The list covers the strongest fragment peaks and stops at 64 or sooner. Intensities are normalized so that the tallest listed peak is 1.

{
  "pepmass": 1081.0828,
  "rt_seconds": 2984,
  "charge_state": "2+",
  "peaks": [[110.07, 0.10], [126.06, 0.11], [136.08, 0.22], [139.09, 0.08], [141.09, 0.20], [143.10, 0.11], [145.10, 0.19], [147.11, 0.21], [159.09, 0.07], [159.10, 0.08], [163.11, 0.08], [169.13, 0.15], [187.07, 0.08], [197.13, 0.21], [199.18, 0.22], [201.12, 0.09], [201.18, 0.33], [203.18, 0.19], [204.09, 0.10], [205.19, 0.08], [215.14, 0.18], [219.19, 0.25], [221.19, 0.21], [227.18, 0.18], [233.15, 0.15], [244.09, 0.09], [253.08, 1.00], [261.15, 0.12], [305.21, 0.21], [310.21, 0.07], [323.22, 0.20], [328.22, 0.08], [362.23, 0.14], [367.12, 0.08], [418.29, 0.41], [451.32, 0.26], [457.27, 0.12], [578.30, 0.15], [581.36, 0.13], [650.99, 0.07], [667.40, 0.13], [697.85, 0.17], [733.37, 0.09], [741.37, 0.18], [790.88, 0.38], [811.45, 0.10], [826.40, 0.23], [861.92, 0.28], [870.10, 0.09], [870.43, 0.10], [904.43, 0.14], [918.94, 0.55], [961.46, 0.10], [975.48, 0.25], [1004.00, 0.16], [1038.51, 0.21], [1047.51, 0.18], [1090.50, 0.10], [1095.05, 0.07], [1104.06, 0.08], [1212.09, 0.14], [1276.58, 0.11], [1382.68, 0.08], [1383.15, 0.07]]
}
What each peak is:
ion	m/z
y1	451.32
y3	667.40
b1	418.29
b2	581.36
b4	811.45
immonium Y	136.08
immonium W	159.09
Plausible peptides:
#1 (itraq8)-LYTEGPTEWLSEK(itraq8), 90%
PTMs: an iTRAQ 8-plex tag on the N-terminus and an iTRAQ 8-plex tag on K13; Molecular formula: C85[13C]14H153N21[15N]2O30; Calculated mass: 2160.1564 Da; Precursor mass error: -2.5 ppm; Matched intensity: 12%; Bonds covered: 5 of 12; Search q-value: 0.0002; From protein: glutathione transferase (C7M84_014704, A0A423SSR8); Location: 52-64; Species: Penaeus vannamei; Observed mass: 2160.151 Da; Order taken from the database: T3-E4, G5-L10, S11-E12

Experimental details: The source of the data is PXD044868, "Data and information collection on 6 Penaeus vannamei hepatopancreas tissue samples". Sample: Penaeus vannamei. Experimental condition: material: hepatopancreas; treatment: white spot syndrome virus infection; time: 12 h post infection. Peptides were produced with trypsin as the protease. MS instrument: Q Exactive HF.